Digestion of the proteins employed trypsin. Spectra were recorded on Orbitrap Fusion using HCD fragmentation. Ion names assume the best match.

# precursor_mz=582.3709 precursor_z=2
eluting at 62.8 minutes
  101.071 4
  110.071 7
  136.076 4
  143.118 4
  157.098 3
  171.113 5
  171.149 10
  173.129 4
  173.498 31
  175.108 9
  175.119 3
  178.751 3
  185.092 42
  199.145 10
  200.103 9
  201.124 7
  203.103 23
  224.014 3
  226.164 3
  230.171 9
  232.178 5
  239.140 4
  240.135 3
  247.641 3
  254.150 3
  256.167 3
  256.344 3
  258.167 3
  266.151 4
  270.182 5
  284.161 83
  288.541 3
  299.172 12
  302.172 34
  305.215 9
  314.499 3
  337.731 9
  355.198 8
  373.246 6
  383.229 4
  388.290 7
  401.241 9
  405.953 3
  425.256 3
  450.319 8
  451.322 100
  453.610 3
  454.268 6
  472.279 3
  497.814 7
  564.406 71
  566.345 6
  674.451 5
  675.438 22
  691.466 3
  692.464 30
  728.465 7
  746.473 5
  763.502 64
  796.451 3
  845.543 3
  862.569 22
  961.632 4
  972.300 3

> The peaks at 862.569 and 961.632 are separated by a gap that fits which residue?
The difference is 99.063, which corresponds to valine (V), residue mass 99.068.

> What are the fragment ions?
{"451.322": "y1+", "564.406": "y2+", "692.464": "y3+", "763.502": "y4+", "862.569": "y5+", "961.632": "y6+", "203.103": "b2+", "302.172": "b3+", "401.241": "b4+", "472.279": "b5+", "674.451": "y3-H2O+", "675.438": "y3-NH3+", "746.473": "y4-NH3+", "845.543": "y5-NH3+", "185.092": "b2-H2O+", "284.161": "b3-H2O+", "383.229": "b4-H2O+", "454.268": "b5-H2O+", "175.108": "a2+", "373.246": "a4+", "143.118": "VA-CO internal", "171.113": "VA internal", "171.149": "VV-CO internal", "173.129": "TV-CO internal", "199.145": "VV internal", "200.103": "AQ internal", "201.124": "TV internal", "270.182": "VVA internal", "299.172": "VAQ internal", "101.071": "imm(Q)", "305.215": "whole tag"}

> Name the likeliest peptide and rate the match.
1. TTVVAQLK(+304.21) 99%

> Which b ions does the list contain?
b2, b3, b4 and b5.